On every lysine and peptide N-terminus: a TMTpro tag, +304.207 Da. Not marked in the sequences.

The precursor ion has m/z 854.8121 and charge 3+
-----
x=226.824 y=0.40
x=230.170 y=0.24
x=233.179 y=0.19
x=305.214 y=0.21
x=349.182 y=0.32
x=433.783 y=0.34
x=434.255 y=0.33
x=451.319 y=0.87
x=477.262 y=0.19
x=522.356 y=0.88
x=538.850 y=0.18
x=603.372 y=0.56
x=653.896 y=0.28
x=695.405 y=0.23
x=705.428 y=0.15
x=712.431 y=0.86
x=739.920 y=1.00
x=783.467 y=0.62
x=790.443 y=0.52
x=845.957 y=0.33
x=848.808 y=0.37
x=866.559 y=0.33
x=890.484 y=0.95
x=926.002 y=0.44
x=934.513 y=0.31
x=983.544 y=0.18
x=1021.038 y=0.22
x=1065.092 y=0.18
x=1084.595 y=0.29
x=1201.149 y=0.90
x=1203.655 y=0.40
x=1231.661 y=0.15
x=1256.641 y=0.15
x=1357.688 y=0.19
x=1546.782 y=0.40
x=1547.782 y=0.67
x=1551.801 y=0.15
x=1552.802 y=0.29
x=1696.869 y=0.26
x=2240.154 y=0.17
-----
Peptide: EKPLETGDTEAAW(kyn)AK
Probability: 0.90
Elemental formula: C95[13C]21H187N21[15N]6O36
Backbone bonds with an ion: 11 of 14
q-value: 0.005
Source protein: Peptidoglycan-associated lipoprotein (pal, Q6MQ51)
Taxon: Bdellovibrio bacteriovorus
Ion assignments: 305.214 (tag ion); 433.783 (b(2)++); 434.255 (b(1)); 451.319 (y(1)); 522.356 (y(2)); 538.850 (b(4)++); 603.372 (b(5)++); 653.896 (b(6)++); 695.405 (y(3)-NH3); 712.431 (y(3)); 739.920 (b(8)++); 783.467 (y(4)); 790.443 (b(9)++); 845.957 (b(10)-H2O++); 848.808 (prec-H2O+++); 866.559 (b(2)); 890.484 (b(11)++); 926.002 (b(12)++); 983.544 (y(6)); 1021.038 (b(13)++); 1065.092 (y(14)++); 1084.595 (y(7)); 1256.641 (y(9)); 1357.688 (y(10)); 1696.869 (y(13))

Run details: The protease used was trypsin. The instrument was Orbitrap Fusion Lumos.